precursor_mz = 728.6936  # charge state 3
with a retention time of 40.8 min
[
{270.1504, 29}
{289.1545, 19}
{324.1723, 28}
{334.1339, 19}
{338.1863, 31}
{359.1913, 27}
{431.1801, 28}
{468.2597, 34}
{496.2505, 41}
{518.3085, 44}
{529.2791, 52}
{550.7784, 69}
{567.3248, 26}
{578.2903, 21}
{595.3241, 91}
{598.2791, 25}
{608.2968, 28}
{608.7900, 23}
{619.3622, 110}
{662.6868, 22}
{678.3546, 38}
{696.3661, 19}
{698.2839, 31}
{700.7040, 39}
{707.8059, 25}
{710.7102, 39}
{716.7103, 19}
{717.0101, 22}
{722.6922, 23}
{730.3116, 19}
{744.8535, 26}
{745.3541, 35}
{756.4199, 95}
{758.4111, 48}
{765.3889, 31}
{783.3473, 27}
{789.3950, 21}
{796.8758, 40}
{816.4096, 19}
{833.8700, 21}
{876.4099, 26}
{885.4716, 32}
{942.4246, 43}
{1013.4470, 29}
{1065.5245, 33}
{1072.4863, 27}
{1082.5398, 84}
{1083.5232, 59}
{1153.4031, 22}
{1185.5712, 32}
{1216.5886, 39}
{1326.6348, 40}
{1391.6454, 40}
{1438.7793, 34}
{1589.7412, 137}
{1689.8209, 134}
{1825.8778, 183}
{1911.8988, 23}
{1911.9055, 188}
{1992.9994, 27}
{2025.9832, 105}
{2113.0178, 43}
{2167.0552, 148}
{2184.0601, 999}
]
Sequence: ASISHVTC[Propionamide]VDQSEHTMVLR
How sure: 99%
Lower-ranked matches: none
PTMs: propionamide on C8
Chemical formula: C90H150N28O31S2
Matched intensity: 62%
Bond coverage: 12 of 18
Species: Homo sapiens
Precursor neutral mass: 2183.059 Da
Residues whose order the peaks leave open: I3-S4, C8-V9, Q11-S12, M16-R19
Peak assignments:
  289.1545 b6-H2O++
  359.1913 b4
  468.2597 a5
  496.2505 b5
  518.3085 y4
  550.7784 y9++
  567.3248 a6
  595.3241 b6
  598.2791 b11-NH3++
  608.2968 y10++
  619.3622 y5
  678.3546 b7-H2O
  696.3661 b7
  722.6922 precursor-H2O+++
  744.8535 y12++
  745.3541 y12++ iso1
  756.4199 y6
  783.3473 b14++
  833.8700 b15++
  885.4716 y7
  1082.5398 y9-H2O
  1083.5232 y9-NH3
  1589.7412 y13
  1825.8778 y15
  2025.9832 y17
  2113.0178 y18
  2184.0601 precursor

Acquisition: Organism of origin: Homo sapiens. Conditions of this sample: material: cerebral cortex; clinical group: chronic traumatic encephalopathy; extract: sarkosyl-insoluble fraction. Enzyme: trypsin. Mass spectrometer used: timsTOF Pro.